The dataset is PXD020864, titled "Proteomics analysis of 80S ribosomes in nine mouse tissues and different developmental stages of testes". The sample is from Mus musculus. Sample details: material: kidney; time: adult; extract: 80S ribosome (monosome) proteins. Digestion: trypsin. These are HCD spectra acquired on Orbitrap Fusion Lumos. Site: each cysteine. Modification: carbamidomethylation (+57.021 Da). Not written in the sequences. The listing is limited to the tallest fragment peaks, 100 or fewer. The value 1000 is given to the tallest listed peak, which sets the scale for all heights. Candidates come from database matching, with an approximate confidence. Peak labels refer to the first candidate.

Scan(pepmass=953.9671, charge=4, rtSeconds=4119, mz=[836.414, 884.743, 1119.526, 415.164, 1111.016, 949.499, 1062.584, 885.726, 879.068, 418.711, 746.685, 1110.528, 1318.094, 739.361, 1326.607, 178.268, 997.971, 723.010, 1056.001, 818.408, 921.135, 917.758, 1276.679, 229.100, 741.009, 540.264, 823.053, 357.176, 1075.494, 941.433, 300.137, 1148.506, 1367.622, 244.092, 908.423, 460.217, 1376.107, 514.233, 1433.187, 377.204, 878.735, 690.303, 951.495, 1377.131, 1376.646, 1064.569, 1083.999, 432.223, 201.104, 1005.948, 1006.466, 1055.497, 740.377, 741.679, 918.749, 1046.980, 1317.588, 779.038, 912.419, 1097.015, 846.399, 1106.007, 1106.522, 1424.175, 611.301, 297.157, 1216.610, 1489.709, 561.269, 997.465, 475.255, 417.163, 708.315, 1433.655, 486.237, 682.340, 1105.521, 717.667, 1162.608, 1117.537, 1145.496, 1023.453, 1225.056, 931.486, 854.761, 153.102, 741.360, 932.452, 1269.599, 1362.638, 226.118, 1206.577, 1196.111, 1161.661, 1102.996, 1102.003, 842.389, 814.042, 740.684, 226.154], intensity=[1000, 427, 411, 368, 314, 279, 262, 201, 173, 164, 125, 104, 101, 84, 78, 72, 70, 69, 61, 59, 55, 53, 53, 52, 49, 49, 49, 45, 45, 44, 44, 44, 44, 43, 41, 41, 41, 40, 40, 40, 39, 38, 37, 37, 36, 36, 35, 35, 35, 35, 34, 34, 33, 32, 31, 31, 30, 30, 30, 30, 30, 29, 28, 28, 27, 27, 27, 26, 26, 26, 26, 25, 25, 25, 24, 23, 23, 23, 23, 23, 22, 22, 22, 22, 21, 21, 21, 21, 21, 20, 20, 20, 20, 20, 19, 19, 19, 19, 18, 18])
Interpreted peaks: y3 +TEK at 377.204 | y4 +Y at 540.264 | y5 +A at 611.301 | y6 +A at 682.340 | y7 +G at 739.361 | y8 +P at 836.414 | y8^2 at 418.711 | y9 +L at 949.499 | y9^2 at 475.255 | y10 +I at 1062.584 | y11 +V at 1161.661 | y12 +D at 1276.679 | b2 +QD at 244.092 | b3 +L at 357.176 | b9 at 1117.537 | b10 +V at 1216.610 | b17^2 at 1005.948 | b18^2 +V at 1055.497 | b19^2 +G at 1083.999 | b19^3 at 723.010 | b20^2 +A at 1119.526 | b20^3 at 746.685 | b21^3 +P at 779.038 | b23^3 +MA at 846.399 | b24^2 +D at 1326.607 | b24^3 at 884.743 | b25^3 +V at 917.758 | y8-H2O at 818.408 | y9-H2O at 931.486 | b11-NH3 at 1362.638 | b12-H2O at 1489.709 | b14-H2O^2 at 842.389 | b17-NH3^2 at 997.465 | b18-NH3^2 at 1046.980 | b19-NH3^2 at 1075.494 | b20-H2O^2 at 1110.528 | b20-NH3^2 at 1111.016 | b22-NH3^2 at 1225.056 | b24-H2O^2 at 1317.588 | b24-NH3^2 at 1318.094 | b25-NH3^2 at 1367.622 | b26-NH3^2 at 1424.175 | int. PM-CO at 201.104 | int. GAP at 226.118 | int. PK at 226.154 | int. PM at 229.100 | int. PGAA at 297.157 | int. APM at 300.137 | int. PMAD at 415.164 | int. PGAAY at 460.217 | int. PMADV at 514.233 | int. PGAAYT at 561.269 | b18^2 iso1 at 1056.001
Putative IDs:
  QDLPKDCFIVYQGHHGDVGAPMADVILPGAAYTEK (near certain)
Theoretical neutral mass: 3811.8338 Da; Mass error: +1.4 ppm; Matched intensity: 74%; Bonds covered: 19 of 34; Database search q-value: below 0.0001; Stretches of unproven order: Q1-D2, P4-I9, Y11-D17, M22-A23, T33-K35